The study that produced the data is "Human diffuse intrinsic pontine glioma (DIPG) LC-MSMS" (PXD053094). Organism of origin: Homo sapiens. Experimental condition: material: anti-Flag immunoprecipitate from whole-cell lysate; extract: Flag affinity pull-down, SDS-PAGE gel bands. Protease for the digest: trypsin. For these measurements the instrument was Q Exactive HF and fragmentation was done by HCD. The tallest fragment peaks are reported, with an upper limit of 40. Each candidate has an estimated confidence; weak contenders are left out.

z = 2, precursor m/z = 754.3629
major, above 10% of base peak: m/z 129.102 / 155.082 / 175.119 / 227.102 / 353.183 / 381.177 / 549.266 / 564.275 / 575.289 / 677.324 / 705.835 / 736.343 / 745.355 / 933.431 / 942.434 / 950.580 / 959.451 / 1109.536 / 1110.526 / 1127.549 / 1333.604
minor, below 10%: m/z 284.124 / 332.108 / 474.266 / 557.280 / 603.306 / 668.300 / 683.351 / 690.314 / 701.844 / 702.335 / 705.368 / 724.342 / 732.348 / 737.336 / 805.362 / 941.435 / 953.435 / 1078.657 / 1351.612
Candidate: PGPEPAPATDERDR (0.99)
Modified residues: none
Chemical formula: C62H98N20O24
Monoisotopic mass: 1506.7063 Da
Error: +3.3 ppm
Cleavages seen: 7 of 13
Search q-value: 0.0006
Order not shown by the fragments: P3-E4, P5-A6, P7-T9, E11-D13
Ions assigned:
ion	m/z
b2	155.082
y1	175.119
internal PE	227.102
internal GPE	284.124
a4	353.183
b4	381.177
b6	549.266
y4-H2O	557.280
y10 2+	564.275
y4	575.289
y12 2+	677.324
y5	690.314
y13 2+	705.835
prec-H2O 2+	745.355
b10	933.431
y8-H2O	941.435
y8-NH3	942.434
y8	959.451
y10-H2O	1109.536
y10-NH3	1110.526
y10	1127.549
b13	1333.604